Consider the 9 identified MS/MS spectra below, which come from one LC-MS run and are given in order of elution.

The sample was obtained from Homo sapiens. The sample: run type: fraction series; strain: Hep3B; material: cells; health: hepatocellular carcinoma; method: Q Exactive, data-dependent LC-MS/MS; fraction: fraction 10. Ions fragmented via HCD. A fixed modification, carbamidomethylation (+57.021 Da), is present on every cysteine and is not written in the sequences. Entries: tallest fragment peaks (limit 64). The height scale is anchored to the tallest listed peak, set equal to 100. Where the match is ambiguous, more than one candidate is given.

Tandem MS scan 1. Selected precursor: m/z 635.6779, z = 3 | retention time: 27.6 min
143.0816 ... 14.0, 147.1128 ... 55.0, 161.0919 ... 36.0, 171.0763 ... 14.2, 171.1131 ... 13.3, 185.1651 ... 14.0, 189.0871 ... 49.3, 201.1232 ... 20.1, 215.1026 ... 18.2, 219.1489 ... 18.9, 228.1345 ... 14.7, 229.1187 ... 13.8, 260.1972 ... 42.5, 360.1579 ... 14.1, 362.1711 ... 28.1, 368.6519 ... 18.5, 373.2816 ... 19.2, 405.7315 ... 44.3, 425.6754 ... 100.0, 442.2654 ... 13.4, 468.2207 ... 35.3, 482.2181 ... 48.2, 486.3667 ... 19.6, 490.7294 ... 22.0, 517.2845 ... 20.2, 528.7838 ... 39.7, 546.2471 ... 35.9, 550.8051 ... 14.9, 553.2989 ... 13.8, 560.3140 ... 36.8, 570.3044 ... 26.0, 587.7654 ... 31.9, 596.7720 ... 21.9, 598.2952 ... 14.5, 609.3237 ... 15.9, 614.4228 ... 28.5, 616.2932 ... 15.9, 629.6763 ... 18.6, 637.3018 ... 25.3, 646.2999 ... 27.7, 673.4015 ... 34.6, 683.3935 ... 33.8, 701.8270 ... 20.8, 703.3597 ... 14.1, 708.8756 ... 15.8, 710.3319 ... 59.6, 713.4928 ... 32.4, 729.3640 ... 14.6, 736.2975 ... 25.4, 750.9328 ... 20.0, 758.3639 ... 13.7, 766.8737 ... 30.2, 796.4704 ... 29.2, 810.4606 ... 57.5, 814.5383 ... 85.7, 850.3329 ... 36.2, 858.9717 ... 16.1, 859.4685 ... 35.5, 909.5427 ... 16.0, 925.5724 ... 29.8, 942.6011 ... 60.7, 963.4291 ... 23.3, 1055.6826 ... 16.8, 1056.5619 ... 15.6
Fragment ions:
- y1, 147.11
- a2, 161.09
- b2-H2O, 171.08
- b2, 189.09
- internal-TV, 201.12
- internal-NL, 228.13
- y2, 260.20
- b7++, 368.65
- y3, 373.28
- b8++, 425.68
- internal-LQTV, 442.27
- b9++, 482.22
- y4, 486.37
- b10++, 546.25
- b11-H2O++, 587.77
- b11++, 596.77
- y5, 614.42
- precursor-H2O+++, 629.68
- b12-H2O++, 637.30
- b12++, 646.30
- y12-H2O++, 673.40
- b13-NH3++, 701.83
- b13++, 710.33
- y6, 713.49
- b7, 736.30
- y13++, 750.93
- b14-NH3++, 758.36
- b14++, 766.87
- y7, 814.54
- y15++, 858.97
- y8-NH3, 925.57
- y8, 942.60
- b9, 963.43
- y9, 1055.68
Possible identities:
  TSTDHGHNLQTVQLLIK, probability 0.99
Bond coverage: 12 of 16
Organism: Homo sapiens
Residues the ladder does not order: T1-S2, T3-D4, H5-H7

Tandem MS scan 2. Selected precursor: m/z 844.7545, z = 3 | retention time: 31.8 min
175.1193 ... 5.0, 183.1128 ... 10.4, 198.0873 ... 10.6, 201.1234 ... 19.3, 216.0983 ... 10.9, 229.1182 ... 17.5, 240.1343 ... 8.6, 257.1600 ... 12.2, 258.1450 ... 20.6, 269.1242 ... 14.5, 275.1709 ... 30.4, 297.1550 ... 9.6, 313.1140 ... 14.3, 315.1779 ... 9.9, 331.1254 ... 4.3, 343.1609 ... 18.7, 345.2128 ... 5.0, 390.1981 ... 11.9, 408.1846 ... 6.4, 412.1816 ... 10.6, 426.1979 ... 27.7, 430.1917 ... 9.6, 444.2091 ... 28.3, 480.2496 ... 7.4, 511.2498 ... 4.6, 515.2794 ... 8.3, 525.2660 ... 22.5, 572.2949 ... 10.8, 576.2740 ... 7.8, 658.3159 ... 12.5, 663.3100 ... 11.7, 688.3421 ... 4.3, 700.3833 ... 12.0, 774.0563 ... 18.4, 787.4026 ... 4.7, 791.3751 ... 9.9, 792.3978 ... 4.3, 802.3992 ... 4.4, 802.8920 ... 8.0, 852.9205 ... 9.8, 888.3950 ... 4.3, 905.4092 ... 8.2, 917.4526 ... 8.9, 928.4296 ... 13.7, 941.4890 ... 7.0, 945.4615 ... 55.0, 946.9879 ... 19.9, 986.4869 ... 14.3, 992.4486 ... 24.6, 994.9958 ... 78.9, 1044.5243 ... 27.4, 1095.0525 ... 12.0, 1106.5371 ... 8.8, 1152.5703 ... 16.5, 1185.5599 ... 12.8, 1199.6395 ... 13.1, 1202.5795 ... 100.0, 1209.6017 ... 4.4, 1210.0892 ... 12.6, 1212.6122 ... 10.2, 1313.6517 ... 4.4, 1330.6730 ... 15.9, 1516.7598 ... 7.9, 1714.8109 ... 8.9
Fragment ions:
- internal-NT-H2O, 198.09
- a2, 201.12
- internal-NT, 216.10
- b2, 229.12
- y2-H2O, 257.16
- y2-NH3, 258.15
- y2, 275.17
- internal-DNT-H2O, 313.11
- internal-DNT, 331.13
- b3, 343.16
- y3, 390.20
- b4-H2O, 426.20
- internal-DNTV, 430.19
- b4, 444.21
- b5-H2O, 525.27
- y4, 576.27
- y5, 663.31
- y6, 791.38
- y13++, 802.40
- y14++, 852.92
- y7, 905.41
- y16++, 945.46
- y17-NH3++, 986.49
- y8, 992.45
- y17++, 995.00
- y18++, 1044.52
- y19++, 1095.05
- y10-NH3, 1185.56
- y10, 1202.58
- y11-NH3, 1313.65
- y11, 1330.67
- y12, 1516.76
Possible identities:
  LDNTVVGQTSWKPISNQSWDQK as its M+1 isotope, probability 0.90
Bond coverage: 17 of 21
Organism: Homo sapiens
Residues the ladder does not order: L1-D2, G7-Q8, P13-I14, Q21-K22

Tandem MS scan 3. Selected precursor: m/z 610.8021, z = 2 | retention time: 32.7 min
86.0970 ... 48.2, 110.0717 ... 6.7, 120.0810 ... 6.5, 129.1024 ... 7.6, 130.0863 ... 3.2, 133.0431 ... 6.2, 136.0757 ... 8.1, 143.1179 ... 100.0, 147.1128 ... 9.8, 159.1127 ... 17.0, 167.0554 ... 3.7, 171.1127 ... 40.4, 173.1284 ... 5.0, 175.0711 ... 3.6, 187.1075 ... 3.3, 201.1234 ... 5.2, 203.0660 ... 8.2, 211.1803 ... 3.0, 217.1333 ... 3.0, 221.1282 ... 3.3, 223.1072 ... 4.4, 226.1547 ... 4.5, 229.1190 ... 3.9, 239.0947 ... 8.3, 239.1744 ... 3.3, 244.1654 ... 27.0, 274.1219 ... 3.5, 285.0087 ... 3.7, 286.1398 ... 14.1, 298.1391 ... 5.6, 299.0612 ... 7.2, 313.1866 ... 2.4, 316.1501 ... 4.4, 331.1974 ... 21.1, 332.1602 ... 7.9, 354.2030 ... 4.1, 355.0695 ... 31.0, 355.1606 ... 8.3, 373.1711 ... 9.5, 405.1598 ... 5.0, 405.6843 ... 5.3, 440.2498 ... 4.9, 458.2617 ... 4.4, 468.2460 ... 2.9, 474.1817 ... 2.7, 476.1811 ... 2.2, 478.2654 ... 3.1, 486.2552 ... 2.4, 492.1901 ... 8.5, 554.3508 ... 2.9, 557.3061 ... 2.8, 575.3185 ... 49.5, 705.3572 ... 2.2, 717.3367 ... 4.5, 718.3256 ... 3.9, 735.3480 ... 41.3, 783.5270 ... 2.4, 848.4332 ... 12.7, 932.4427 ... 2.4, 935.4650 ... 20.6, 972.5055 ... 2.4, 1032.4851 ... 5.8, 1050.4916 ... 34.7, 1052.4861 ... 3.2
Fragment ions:
- imm L/I, 86.10
- imm F, 120.08
- y1-H2O, 129.10
- y1-NH3, 130.09
- imm C(cam), 133.04
- a2, 143.12
- y1, 147.11
- b2, 171.11
- internal-SL-CO, 173.13
- internal-DS-CO, 175.07
- internal-SL, 201.12
- internal-DS, 203.07
- y2-H2O, 226.15
- internal-LD, 229.12
- y2, 244.17
- internal-LC, 274.12
- b3, 286.14
- internal-LDS-H2O, 298.14
- y3-H2O, 313.19
- internal-LDS, 316.15
- y3, 331.20
- internal-PFS, 332.16
- b4-H2O, 355.16
- b4, 373.17
- internal-CPF, 405.16
- a5, 458.26
- b5-H2O, 468.25
- internal-DSLC, 476.18
- y4, 478.27
- b5, 486.26
- internal-CPFS, 492.19
- y5-H2O, 557.31
- y5, 575.32
- y6-H2O, 717.34
- y6-NH3, 718.33
- y6, 735.35
- y7, 848.43
- y8, 935.47
- y9-H2O, 1032.49
- y9, 1050.49
Possible identities:
  GLDSLCPFSPK, probability 0.99
Bond coverage: 9 of 10
Organism: Homo sapiens
Residues the ladder does not order: G1-L2

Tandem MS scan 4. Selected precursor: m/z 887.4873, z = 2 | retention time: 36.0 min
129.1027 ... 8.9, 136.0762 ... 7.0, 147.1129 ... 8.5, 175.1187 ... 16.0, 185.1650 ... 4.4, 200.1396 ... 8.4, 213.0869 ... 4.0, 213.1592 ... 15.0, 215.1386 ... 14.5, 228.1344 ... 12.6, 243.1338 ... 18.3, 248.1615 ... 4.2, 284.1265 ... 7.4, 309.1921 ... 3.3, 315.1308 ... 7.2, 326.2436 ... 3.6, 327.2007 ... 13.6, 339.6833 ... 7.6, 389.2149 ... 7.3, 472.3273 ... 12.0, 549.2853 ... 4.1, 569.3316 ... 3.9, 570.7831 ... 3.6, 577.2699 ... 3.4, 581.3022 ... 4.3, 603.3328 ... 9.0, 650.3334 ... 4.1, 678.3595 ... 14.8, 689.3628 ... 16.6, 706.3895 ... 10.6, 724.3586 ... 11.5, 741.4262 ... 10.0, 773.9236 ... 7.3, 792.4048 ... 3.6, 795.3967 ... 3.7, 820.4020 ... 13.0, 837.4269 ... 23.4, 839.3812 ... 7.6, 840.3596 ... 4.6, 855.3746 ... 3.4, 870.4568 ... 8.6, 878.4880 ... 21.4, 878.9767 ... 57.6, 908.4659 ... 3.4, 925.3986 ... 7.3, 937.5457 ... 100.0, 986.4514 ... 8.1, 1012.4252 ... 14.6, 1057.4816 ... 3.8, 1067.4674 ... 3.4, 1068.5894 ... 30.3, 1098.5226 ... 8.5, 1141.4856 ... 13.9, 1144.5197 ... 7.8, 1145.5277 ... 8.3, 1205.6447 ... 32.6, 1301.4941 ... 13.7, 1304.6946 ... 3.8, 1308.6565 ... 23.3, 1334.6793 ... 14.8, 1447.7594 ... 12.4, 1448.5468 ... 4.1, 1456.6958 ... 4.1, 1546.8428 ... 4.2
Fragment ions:
- y1, 175.12
- internal-VL-CO, 185.17
- a2, 200.14
- internal-PD, 213.09
- internal-VL, 213.16
- internal-LE-CO, 215.14
- b2, 228.13
- internal-LE, 243.13
- internal-PDA, 284.13
- b3-H2O, 309.19
- b3, 327.20
- y4, 472.33
- b5, 569.33
- y11++, 603.33
- b6-NH3, 689.36
- b6, 706.39
- y7, 741.43
- y14++, 773.92
- b7-NH3, 820.40
- b7, 837.43
- precursor-H2O++, 878.49
- precursor-NH3++, 878.98
- y9, 937.55
- y10, 1068.59
- y11, 1205.64
- y12, 1334.68
- y13, 1447.76
- y14, 1546.84
Possible identities:
  QVVLEHMPVGPDAILR, probability 0.99
Bond coverage: 9 of 15
Organism: Homo sapiens
Residues the ladder does not order: Q1-V2, P8-V9, G10-D12, A13-L15

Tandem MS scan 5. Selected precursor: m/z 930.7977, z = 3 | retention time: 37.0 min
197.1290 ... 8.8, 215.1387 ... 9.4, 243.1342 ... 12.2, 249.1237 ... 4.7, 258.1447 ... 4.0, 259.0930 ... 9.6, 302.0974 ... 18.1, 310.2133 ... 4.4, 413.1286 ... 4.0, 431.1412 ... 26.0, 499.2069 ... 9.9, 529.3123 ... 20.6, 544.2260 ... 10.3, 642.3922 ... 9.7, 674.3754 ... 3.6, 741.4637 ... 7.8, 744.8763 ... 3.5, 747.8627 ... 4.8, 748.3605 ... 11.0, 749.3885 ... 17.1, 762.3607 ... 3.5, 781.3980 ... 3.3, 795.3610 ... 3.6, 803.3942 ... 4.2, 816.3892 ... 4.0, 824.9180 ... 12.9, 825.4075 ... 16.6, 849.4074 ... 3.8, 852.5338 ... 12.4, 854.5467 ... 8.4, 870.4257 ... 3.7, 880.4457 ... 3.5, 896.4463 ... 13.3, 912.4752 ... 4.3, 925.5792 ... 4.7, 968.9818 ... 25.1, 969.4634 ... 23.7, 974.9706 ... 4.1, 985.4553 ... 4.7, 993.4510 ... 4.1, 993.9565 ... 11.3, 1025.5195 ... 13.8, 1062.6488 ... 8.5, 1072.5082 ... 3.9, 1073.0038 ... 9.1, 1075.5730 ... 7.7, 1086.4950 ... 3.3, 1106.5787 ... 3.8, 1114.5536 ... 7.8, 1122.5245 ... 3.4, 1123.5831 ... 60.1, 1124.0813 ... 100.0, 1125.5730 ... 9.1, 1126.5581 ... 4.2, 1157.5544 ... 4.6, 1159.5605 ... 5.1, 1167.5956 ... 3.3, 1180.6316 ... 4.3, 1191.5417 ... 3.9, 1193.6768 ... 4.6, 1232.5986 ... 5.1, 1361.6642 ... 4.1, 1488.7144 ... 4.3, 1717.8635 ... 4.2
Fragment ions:
- internal-GVT, 258.14
- b3, 302.10
- internal-LPV, 310.21
- b4-H2O, 413.13
- b4, 431.14
- y5, 529.31
- b5, 544.23
- y6, 642.39
- y7, 741.46
- y16++, 824.92
- y8, 854.55
- y17-NH3++, 880.45
- y9, 925.58
- y18++, 968.98
- y19++, 1025.52
- y10, 1062.65
- b21-NH3++, 1122.52
- y21++, 1123.58
- y21++ isotope, 1124.08
- y11, 1193.68
Possible identities:
  DGEELPVICQSSSGHMHALVLPGVTR as its M+1 isotope, probability 0.90
Bond coverage: 13 of 25
Organism: Homo sapiens
Residues the ladder does not order: D1-E3, P6-V7, C9-Q10, S11-H15, P22-R26

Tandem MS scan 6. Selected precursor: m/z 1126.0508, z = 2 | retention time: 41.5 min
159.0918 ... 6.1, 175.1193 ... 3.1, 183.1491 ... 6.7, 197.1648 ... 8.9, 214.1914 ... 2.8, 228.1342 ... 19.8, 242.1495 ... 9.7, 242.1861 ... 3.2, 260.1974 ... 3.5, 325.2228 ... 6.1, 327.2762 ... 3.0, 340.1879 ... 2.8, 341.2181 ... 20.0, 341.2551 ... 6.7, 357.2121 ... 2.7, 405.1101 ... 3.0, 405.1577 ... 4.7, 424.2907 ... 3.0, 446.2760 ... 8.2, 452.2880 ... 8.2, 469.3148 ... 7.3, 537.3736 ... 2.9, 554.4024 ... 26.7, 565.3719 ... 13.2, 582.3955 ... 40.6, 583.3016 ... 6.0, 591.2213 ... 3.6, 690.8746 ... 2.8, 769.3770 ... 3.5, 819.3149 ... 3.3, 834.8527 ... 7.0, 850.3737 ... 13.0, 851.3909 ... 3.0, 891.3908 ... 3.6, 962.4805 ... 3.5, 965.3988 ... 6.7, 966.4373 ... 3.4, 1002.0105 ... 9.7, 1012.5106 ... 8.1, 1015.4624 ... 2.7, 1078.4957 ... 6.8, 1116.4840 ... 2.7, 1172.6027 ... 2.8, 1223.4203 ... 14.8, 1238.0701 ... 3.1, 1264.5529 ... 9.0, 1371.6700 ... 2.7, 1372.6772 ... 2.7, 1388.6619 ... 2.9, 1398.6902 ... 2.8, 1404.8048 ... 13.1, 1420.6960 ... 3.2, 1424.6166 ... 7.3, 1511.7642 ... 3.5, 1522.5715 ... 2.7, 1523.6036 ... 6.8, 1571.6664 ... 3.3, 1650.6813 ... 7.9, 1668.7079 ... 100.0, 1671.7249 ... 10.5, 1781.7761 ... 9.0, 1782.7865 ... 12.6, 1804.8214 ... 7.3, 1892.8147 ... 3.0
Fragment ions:
- imm W, 159.09
- a2, 214.19
- internal-VQ, 228.13
- internal-QI, 242.15
- b2, 242.19
- y2, 260.20
- internal-IVQ, 341.22
- b3, 341.26
- internal-DCE, 405.11
- internal-PFC, 405.16
- y3, 446.28
- b4-NH3, 452.29
- b4, 469.31
- a5, 554.40
- b5-NH3, 565.37
- b5, 582.40
- internal-PFCGE, 591.22
- y13++, 834.85
- y6, 850.37
- y14++, 891.39
- y7, 965.40
- y8, 1078.50
- b10, 1172.60
- y10, 1264.55
- y12, 1571.67
- y13-H2O, 1650.68
- y13, 1668.71
- y14, 1781.78
- y14 isotope, 1782.79
- b15, 1804.82
- y15-NH3, 1892.81
Possible identities:
  KIVQIPFCGEIDCEDWIK as its M+1 isotope, probability 0.90
Bond coverage: 11 of 17
Organism: Homo sapiens
Residues the ladder does not order: K1-I2, F7-C8, G9-E10, C13-D15, I17-K18

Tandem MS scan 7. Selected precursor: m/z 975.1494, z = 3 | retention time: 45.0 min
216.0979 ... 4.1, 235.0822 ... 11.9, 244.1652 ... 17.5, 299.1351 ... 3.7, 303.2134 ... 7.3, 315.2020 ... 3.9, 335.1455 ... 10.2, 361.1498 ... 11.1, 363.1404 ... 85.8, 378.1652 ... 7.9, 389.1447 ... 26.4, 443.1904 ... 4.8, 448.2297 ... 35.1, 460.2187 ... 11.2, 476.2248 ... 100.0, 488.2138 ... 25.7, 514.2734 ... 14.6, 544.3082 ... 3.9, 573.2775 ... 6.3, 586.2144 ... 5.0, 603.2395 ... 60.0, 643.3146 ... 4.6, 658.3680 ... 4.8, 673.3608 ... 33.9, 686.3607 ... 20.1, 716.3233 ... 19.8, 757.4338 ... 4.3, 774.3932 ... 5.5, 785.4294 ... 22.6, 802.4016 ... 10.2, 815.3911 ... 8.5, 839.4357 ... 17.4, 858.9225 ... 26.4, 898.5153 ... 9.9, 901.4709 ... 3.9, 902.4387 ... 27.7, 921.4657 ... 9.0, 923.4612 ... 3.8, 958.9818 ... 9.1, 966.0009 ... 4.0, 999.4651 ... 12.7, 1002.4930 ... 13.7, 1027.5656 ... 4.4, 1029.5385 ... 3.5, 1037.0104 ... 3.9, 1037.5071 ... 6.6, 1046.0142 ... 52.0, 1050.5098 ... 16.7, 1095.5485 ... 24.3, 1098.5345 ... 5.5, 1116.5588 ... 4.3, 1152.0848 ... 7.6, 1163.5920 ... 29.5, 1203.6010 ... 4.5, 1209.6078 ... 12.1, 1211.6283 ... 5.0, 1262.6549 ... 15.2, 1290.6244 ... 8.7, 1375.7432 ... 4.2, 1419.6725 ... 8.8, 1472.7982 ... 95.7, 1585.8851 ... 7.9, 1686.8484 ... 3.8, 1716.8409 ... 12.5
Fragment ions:
- internal-SQ, 216.10
- y2, 303.21
- internal-YVD, 378.17
- b3-NH3, 389.14
- b4-NH3, 488.21
- b5-NH3, 603.24
- y6, 673.36
- b6-NH3, 716.32
- y7, 802.40
- b7-NH3, 815.39
- y16++, 858.92
- y8, 901.47
- y17++, 902.44
- y18++, 958.98
- y19++, 1002.49
- y9, 1029.54
- y20-H2O++, 1037.01
- y20-NH3++, 1037.51
- y20++, 1046.01
- y21++, 1095.55
- y10, 1116.56
- y22++, 1152.08
- y11, 1203.60
- y23++, 1209.61
- y12, 1290.62
- y13, 1419.67
- y16, 1716.84
Possible identities:
  QNYVDLVSSLSPSLESSSQVEPGTDRK as its M+1 isotope, probability 0.85
Bond coverage: 17 of 26
Organism: Homo sapiens
Residues the ladder does not order: Q1-V4, P12-L14, P22-D25, R26-K27

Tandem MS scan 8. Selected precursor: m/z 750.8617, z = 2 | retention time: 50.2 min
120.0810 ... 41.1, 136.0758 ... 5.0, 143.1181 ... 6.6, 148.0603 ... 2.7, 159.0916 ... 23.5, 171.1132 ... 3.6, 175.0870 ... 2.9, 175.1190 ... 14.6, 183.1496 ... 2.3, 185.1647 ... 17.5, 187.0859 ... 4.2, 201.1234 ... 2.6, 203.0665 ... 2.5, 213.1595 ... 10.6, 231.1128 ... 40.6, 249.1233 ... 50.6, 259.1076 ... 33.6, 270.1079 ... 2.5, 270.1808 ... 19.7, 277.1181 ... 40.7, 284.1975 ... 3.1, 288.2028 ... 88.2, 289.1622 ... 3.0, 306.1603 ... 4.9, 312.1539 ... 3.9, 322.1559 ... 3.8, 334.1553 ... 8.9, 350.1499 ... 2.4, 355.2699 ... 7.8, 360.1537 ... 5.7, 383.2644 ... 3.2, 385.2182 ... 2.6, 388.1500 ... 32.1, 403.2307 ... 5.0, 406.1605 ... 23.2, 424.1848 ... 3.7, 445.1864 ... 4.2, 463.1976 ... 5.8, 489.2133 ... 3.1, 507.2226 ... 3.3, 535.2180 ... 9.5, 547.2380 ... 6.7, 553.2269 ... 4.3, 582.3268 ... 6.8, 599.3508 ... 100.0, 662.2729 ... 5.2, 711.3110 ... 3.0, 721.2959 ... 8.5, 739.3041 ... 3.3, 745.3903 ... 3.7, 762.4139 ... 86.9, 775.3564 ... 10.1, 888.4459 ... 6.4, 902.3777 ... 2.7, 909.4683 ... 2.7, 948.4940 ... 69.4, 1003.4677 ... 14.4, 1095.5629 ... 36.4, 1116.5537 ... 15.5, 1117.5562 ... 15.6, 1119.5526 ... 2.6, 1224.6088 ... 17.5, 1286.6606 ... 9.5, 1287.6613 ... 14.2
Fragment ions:
- imm F, 120.08
- imm Y, 136.08
- imm W, 159.09
- y1, 175.12
- a2, 249.12
- b2-H2O, 259.11
- b2, 277.12
- y2, 288.20
- internal-FW-CO, 306.16
- internal-PVD, 312.15
- internal-WY-CO, 322.16
- internal-FW, 334.16
- internal-WY, 350.15
- y3-H2O, 385.22
- b3-H2O, 388.15
- y3, 403.23
- b3, 406.16
- internal-FEF, 424.18
- internal-EFW-H2O, 445.19
- internal-EFW, 463.20
- b4-H2O, 535.22
- b4, 553.23
- y5-NH3, 582.33
- y5, 599.35
- a5, 711.31
- b5-H2O, 721.30
- b5, 739.30
- y6-NH3, 745.39
- y6, 762.41
- b6, 902.38
- y7, 948.49
- y8, 1095.56
- y9, 1224.61
Possible identities:
  EFEFWYPVDLR, probability 0.99
Bond coverage: 8 of 10
Organism: Homo sapiens
Residues the ladder does not order: E1-F2, P7-V8

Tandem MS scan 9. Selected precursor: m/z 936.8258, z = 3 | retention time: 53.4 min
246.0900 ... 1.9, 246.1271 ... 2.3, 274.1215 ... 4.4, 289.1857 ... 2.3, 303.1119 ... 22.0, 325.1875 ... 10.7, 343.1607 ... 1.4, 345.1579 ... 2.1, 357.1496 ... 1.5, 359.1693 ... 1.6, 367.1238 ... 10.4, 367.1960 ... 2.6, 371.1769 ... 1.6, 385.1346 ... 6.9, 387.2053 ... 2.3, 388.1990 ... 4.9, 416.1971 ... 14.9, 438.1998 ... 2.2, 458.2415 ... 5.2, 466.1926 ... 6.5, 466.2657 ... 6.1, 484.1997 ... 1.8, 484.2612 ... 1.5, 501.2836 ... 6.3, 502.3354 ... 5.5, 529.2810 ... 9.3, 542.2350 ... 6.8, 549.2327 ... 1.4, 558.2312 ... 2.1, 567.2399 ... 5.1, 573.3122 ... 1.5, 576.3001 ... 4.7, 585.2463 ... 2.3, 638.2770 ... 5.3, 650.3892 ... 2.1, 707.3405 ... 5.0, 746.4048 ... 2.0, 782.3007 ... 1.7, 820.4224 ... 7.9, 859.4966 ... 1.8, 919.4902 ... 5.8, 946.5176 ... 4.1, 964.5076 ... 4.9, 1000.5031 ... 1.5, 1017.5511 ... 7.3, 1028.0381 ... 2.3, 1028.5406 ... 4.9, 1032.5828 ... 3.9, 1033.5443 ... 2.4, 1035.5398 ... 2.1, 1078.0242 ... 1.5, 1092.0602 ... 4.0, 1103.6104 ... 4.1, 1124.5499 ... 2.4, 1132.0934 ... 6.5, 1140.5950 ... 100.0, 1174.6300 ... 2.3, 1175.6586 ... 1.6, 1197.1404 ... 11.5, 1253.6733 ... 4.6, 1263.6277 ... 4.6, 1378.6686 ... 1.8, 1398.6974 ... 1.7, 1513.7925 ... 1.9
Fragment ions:
- internal-CL-CO, 246.13
- internal-CL, 274.12
- b3, 303.11
- internal-ACL, 345.16
- internal-CLL, 387.21
- a4, 388.20
- b4, 416.20
- internal-ACLL, 458.24
- internal-CLLP, 484.26
- a5, 501.28
- y4, 502.34
- b5, 529.28
- y6, 746.40
- y7, 859.50
- y8, 946.52
- y9, 1017.55
- y19++, 1028.04
- y19++ isotope, 1028.54
- y21++, 1092.06
- y22-NH3++, 1132.09
- y22++, 1140.60
- y23++, 1197.14
- y24++, 1253.67
Possible identities:
  AACLLPGAGARPEVEALDASLEDLLTR, probability 0.90
Bond coverage: 10 of 26
Organism: Homo sapiens
Residues the ladder does not order: A1-C3, G7-A8, G9-D18, E22-D23, L24-R27